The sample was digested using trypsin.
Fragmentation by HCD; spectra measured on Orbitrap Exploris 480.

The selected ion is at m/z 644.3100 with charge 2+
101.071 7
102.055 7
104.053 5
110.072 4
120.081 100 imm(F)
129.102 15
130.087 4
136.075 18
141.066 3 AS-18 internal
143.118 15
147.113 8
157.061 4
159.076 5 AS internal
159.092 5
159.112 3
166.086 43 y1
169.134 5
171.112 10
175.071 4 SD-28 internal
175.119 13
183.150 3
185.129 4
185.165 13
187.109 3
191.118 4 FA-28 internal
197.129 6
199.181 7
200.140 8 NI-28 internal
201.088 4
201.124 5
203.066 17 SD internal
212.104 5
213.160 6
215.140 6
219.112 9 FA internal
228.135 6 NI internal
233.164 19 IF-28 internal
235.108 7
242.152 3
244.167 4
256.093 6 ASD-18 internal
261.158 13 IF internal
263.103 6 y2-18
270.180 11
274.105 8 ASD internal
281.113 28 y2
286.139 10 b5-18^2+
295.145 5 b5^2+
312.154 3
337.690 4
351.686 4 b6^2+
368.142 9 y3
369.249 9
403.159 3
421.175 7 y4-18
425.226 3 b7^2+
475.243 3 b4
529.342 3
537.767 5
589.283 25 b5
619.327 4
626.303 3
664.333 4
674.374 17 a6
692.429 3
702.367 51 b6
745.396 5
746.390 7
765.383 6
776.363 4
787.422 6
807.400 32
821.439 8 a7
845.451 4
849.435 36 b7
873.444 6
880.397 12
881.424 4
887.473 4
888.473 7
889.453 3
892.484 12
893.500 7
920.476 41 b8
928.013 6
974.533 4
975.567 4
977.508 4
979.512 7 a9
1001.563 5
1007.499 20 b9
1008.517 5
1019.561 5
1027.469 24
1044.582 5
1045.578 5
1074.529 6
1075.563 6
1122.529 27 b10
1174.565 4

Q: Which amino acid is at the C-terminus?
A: Phenylalanine (F).

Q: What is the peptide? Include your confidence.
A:
  RGFNNIFASDF (confidence 99%)

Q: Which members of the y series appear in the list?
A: y1, y2 and y3.

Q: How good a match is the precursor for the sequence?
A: We calculate m/z 644.3095, so the error is +0.8 ppm.

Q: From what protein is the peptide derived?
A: Large ribosomal subunit protein uL15 (rplO, Q1MIC2, Rhizobium johnstonii), residues 63 to 73 (other genes whose proteins hold it: 1).

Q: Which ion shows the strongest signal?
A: What appears at m/z 120.081 is imm(F), namely the immonium ion of phenylalanine.